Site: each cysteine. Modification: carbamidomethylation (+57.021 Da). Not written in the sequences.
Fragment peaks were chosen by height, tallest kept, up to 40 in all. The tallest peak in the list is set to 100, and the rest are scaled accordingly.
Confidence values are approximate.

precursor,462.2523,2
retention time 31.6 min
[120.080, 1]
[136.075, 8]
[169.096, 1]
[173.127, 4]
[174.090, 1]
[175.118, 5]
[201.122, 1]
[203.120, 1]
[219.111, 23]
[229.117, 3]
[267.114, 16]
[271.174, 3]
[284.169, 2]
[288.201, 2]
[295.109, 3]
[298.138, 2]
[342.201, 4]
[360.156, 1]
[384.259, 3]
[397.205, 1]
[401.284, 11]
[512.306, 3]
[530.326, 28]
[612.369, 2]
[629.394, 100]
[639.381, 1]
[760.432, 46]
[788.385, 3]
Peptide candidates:
1. YMVELLR (99%)
Molecular formula: C42H70N10O11S
Precursor error: -5.0 ppm
Matched intensity: 84%
Bond coverage: 6 of 6
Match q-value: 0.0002
Neutral mass: 922.490 Da
Residues whose order the peaks leave open: none
Ion assignments: immonium Y (136.075) | y1+ (175.118) | internal VE-CO (201.122) | internal VE (229.117) | a2+ (267.114) | y2-NH3+ (271.174) | y2+ (288.201) | b2+ (295.109) | internal VEL (342.201) | internal MVE (360.156) | y3-NH3+ (384.259) | y3+ (401.284) | y4+ (530.326) | y5-NH3+ (612.369) | y5+ (629.394) | y6+ (760.432)

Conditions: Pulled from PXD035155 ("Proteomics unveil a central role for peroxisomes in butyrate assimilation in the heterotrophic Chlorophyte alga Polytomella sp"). Sample: Polytomella sp. SAG 198.80. The sample: strain: SAG 198.80; material: cells; medium: HAP medium with acetate (1 gC/L); time: exponential growth phase. The protease used was trypsin. Measured on Q Exactive HF.